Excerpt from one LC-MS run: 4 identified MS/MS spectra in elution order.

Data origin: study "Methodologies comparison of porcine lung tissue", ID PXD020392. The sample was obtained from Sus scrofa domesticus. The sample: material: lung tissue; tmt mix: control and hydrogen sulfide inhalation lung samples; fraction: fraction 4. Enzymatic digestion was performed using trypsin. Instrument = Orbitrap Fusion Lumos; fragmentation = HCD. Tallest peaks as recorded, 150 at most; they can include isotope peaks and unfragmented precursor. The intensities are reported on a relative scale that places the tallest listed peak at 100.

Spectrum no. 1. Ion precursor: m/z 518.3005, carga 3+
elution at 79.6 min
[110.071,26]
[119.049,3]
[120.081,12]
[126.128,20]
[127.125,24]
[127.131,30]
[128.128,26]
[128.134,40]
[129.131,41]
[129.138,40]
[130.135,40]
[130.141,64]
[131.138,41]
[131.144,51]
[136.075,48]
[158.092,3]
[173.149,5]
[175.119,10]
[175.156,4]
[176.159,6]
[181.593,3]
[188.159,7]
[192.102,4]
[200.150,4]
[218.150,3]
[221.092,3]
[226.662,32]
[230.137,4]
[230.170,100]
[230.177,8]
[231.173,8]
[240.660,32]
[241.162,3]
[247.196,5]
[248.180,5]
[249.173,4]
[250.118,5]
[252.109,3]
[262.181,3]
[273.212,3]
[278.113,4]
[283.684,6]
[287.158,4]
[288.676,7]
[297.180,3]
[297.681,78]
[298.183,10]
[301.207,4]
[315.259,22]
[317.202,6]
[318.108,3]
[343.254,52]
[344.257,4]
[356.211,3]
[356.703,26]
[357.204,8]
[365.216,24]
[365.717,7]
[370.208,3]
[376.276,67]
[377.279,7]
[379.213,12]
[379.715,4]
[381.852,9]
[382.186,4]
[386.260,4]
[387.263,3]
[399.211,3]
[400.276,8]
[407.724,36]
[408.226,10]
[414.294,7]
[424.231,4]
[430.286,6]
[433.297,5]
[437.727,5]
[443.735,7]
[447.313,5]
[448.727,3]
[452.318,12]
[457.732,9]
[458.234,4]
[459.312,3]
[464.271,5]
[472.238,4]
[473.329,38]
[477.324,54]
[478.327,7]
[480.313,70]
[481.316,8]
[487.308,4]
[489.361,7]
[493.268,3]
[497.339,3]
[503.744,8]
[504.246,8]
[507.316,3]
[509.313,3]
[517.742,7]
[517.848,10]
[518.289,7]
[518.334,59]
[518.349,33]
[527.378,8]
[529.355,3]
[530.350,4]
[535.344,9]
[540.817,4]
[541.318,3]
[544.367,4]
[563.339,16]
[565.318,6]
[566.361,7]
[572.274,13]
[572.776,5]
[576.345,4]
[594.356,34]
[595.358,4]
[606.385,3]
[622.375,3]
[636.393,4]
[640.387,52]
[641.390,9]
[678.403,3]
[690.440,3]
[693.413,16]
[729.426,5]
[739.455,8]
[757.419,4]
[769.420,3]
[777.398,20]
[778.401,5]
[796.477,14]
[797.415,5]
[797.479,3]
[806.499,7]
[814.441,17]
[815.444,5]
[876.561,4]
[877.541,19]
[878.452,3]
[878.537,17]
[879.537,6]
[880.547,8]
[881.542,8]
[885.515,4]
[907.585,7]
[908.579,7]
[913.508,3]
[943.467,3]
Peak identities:
* 376.276 = y1 +K(+229.16)
* 477.324 = y2 +T
* 640.387 = y3 +Y
* 739.455 = y4 +V
* 796.477 = y5 +G
* 343.254 = b1 +(+229.16)-L
* 480.313 = b2 +H
* 240.660 = b2²⁺
* 594.356 = b3 +N
* 297.681 = b3²⁺
* 757.419 = b4 +Y
* 379.213 = b4²⁺
* 814.441 = b5 +G
* 407.724 = b5²⁺
* 913.508 = b6 +V
* 459.312 = y2-H2O
* 622.375 = y3-H2O
* 576.345 = b3-H2O
* 288.676 = b3-H2O²⁺
* 370.208 = b4-H2O²⁺
* 797.415 = b5-NH3
* 399.211 = b5-NH3²⁺
* 315.259 = a1
* 452.318 = a2
* 566.361 = a3
* 729.426 = a4
* 885.515 = a6
* 221.092 = int YG
* 250.118 = int NY-CO
* 252.109 = int HN
* 278.113 = int NY
* 110.071 = immonium H
* 136.075 = immonium Y
* 230.170 = intact tag
* 126.128 = reporter
* 127.125 = reporter
* 127.131 = reporter
* 128.128 = reporter
* 128.134 = reporter
* 129.131 = reporter
* 129.138 = reporter
* 130.135 = reporter
* 130.141 = reporter
* 131.138 = reporter
* 131.144 = reporter
* 231.173 = intact tag iso1
* 241.162 = b2²⁺ iso1
* 298.183 = b3²⁺ iso1
* 344.257 = b1 iso1
* 377.279 = y1 iso1
* 379.715 = b4²⁺ iso1
* 408.226 = b5²⁺ iso1
* 478.327 = y2 iso1
* 481.316 = b2 iso1
* 595.358 = b3 iso1
* 641.390 = y3 iso1
* 797.479 = y5 iso1
* 815.444 = b5 iso1
Call: (+229.16)-LHNYGVYTK(+229.16) (0.99)

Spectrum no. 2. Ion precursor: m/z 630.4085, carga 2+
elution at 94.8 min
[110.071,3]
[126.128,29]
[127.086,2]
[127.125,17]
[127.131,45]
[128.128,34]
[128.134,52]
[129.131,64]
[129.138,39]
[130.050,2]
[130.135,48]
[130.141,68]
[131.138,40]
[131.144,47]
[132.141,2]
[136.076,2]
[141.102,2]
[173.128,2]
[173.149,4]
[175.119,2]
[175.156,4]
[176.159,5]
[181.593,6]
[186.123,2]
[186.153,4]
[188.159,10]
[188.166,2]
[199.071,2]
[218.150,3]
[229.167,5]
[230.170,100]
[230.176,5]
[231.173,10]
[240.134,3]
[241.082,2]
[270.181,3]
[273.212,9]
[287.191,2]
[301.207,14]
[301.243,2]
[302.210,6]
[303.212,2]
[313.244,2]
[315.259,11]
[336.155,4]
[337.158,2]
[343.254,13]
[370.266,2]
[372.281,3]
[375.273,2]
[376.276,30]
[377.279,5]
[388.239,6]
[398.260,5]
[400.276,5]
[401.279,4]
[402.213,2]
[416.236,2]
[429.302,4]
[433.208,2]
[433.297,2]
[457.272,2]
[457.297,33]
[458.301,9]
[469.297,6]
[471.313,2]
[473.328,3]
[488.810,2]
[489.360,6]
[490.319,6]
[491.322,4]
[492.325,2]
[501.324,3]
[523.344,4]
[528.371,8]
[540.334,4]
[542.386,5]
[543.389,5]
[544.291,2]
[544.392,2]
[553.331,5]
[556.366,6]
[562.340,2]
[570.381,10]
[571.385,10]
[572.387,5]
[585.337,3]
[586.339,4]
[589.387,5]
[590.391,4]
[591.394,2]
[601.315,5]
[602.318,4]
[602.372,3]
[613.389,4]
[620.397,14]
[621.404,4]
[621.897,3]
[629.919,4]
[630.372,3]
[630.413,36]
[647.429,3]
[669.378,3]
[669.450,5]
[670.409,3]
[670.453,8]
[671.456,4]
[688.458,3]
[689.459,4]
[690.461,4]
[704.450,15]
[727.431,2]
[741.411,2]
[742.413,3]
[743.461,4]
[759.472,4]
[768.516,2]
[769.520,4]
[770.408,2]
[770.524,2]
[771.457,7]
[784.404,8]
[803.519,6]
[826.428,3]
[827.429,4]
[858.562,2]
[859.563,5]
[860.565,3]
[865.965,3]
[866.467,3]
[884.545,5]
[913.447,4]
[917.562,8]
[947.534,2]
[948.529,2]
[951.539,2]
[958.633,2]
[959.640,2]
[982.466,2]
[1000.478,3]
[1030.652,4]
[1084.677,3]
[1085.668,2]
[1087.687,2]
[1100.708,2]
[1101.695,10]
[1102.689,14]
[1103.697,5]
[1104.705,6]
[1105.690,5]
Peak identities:
* 376.276 = y1 +K(+229.16)
* 489.360 = y2 +I
* 647.429 = y4 +GT
* 704.450 = y5 +G
* 803.519 = y6 +V
* 917.562 = y7 +N
* 343.254 = b1 +(+229.16)-L
* 457.297 = b2 +N
* 556.366 = b3 +V
* 613.389 = b4 +G
* 670.409 = b5 +G
* 771.457 = b6 +T
* 884.545 = b7 +I
* 315.259 = a1
* 429.302 = a2
* 528.371 = a3
* 743.461 = a6
* 621.897 = precursor-NH3²⁺
* 230.170 = intact tag
* 126.128 = reporter
* 127.125 = reporter
* 127.131 = reporter
* 128.128 = reporter
* 128.134 = reporter
* 129.131 = reporter
* 129.138 = reporter
* 130.135 = reporter
* 130.141 = reporter
* 131.138 = reporter
* 131.144 = reporter
* 132.141 = reporter iso1
* 231.173 = intact tag iso1
* 377.279 = y1 iso1
* 458.301 = b2 iso1
Call: (+229.16)-LNVGGTIK(+229.16) (0.99)

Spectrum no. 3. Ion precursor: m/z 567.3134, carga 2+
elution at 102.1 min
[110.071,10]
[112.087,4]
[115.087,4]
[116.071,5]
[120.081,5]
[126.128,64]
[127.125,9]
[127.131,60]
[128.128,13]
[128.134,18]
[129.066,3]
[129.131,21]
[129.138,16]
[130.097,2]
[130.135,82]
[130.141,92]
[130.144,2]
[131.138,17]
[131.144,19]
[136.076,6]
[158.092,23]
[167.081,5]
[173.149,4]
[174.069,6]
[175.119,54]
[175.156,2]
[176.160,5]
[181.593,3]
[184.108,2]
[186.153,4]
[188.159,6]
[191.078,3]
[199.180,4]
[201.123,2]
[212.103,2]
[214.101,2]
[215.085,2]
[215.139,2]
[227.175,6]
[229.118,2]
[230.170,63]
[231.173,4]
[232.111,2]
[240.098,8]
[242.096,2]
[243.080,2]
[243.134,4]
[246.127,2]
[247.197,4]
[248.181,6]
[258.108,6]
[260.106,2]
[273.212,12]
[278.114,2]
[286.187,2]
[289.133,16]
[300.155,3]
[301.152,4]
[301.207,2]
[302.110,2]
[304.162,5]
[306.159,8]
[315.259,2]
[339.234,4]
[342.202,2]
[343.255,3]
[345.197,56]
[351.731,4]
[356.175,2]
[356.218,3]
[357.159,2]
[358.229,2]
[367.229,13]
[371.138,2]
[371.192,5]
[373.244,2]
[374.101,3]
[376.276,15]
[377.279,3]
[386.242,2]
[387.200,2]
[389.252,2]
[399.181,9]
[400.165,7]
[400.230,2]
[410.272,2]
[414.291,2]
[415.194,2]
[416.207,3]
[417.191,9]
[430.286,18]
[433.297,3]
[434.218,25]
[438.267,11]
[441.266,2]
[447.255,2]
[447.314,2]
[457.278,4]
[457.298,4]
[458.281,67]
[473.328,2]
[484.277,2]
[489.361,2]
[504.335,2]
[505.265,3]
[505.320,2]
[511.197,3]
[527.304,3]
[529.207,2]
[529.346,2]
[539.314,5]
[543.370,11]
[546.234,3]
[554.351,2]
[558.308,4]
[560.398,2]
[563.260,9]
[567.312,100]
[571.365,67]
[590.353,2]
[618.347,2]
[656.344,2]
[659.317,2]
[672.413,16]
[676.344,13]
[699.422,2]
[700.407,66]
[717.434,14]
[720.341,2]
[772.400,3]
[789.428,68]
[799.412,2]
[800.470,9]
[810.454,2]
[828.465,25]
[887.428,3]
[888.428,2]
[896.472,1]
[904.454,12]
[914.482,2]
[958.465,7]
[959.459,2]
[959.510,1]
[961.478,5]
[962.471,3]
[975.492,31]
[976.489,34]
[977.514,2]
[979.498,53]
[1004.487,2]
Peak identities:
* 175.119 = y1 +R
* 306.159 = y2 +M
* 434.218 = y3 +Q
* 563.260 = y4 +E
* 676.344 = y5 +L
* 789.428 = y6 +L
* 345.197 = b1 +(+229.16)-D
* 458.281 = b2 +L
* 571.365 = b3 +L
* 700.407 = b4 +E
* 828.465 = b5 +Q
* 959.510 = b6 +M
* 158.092 = y1-NH3
* 289.133 = y2-NH3
* 416.207 = y3-H2O
* 417.191 = y3-NH3
* 546.234 = y4-NH3
* 659.317 = y5-NH3
* 772.400 = y6-NH3
* 810.454 = b5-H2O
* 430.286 = a2
* 543.370 = a3
* 672.413 = a4
* 800.470 = a5
* 558.308 = precursor-H2O²⁺
* 567.312 = precursor²⁺
* 199.180 = int LL-CO
* 215.139 = int LE-CO
* 227.175 = int LL
* 232.111 = int QM-CO
* 240.098 = int EQ-H2O
* 243.134 = int LE
* 258.108 = int EQ
* 260.106 = int QM
* 356.218 = int LLE
* 371.192 = int LEQ
* 484.277 = int LLEQ
* 112.087 = immonium R-NH3
* 230.170 = intact tag
* 126.128 = reporter
* 127.125 = reporter
* 127.131 = reporter
* 128.128 = reporter
* 128.134 = reporter
* 129.131 = reporter
* 129.138 = reporter
* 130.135 = reporter
* 130.141 = reporter
* 130.144 = reporter
* 131.138 = reporter
* 131.144 = reporter
* 231.173 = intact tag iso1
Call: (+229.16)-DLLEQMR (0.85); alternatively (+229.16)-DLIEQMR (0.15)

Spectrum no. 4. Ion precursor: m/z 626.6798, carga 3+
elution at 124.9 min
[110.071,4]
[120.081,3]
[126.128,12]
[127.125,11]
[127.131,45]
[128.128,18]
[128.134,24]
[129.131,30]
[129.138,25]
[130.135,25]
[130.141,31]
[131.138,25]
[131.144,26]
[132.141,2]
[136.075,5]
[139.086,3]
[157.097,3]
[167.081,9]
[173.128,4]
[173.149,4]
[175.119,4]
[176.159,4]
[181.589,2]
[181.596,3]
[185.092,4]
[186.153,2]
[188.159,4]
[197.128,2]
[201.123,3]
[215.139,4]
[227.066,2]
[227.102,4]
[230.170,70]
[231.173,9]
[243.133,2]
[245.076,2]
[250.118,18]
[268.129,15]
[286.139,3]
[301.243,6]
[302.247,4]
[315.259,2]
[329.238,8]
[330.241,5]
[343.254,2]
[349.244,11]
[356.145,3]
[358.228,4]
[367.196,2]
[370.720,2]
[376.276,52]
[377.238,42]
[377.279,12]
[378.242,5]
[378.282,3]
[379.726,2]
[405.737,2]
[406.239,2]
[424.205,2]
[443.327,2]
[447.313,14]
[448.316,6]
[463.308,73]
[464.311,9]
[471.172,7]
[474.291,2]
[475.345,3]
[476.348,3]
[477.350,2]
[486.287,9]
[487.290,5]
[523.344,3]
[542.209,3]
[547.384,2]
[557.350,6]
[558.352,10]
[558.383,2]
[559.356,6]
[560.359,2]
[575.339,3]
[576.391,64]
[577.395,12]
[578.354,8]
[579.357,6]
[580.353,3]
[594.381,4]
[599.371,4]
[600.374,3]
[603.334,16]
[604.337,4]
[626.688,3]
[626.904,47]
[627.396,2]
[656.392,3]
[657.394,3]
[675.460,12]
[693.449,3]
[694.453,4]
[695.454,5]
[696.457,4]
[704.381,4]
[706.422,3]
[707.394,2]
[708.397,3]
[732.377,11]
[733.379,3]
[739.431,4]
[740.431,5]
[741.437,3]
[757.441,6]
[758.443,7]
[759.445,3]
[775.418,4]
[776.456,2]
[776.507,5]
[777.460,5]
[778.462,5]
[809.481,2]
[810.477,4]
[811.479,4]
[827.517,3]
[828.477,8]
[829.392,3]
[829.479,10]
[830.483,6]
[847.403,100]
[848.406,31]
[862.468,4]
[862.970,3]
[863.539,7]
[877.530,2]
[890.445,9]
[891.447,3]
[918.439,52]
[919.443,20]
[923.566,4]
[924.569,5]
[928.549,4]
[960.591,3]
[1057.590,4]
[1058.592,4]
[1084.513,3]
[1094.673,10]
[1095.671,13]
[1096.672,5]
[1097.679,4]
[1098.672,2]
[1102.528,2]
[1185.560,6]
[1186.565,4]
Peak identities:
* 376.276 = y1 +K(+229.16)
* 463.308 = y2 +S
* 576.391 = y3 +L
* 675.460 = y4 +V
* 776.507 = y5 +T
* 863.539 = y6 +S
* 960.591 = y7 +P
* 377.238 = b1 +(+229.16)-F
* 474.291 = b2 +P
* 603.334 = b3 +E
* 732.377 = b4 +E
* 847.403 = b5 +D
* 918.439 = b6 +A
* 1102.528 = b8 +PS
* 558.383 = y3-H2O
* 829.392 = b5-H2O
* 1084.513 = b8-H2O
* 1185.560 = b9-H2O
* 349.244 = a1
* 575.339 = a3
* 704.381 = a4
* 890.445 = a6
* 157.097 = int PS-CO
* 167.081 = int PS-H2O
* 173.128 = int TV-CO
* 185.092 = int PS
* 201.123 = int TV
* 227.066 = int ED-H2O
* 227.102 = int PE
* 245.076 = int ED
* 268.129 = int PST-H2O
* 286.139 = int PST
* 356.145 = int PEE
* 471.172 = int PEED
* 542.209 = int PEEDA
* 120.081 = immonium F
* 230.170 = intact tag
* 126.128 = reporter
* 127.125 = reporter
* 127.131 = reporter
* 128.128 = reporter
* 128.134 = reporter
* 129.131 = reporter
* 129.138 = reporter
* 130.135 = reporter
* 130.141 = reporter
* 131.138 = reporter
* 131.144 = reporter
* 132.141 = reporter iso1
* 231.173 = intact tag iso1
* 377.279 = y1 iso1
* 378.242 = b1 iso1
* 378.282 = y1 iso2
* 464.311 = y2 iso1
* 577.395 = y3 iso1
* 604.337 = b3 iso1
* 733.379 = b4 iso1
* 848.406 = b5 iso1
* 891.447 = a6 iso1
* 919.443 = b6 iso1
* 1186.565 = b9-H2O iso1
Call: (+229.16)-FPEEDAPSTVLSK(+229.16) (0.99)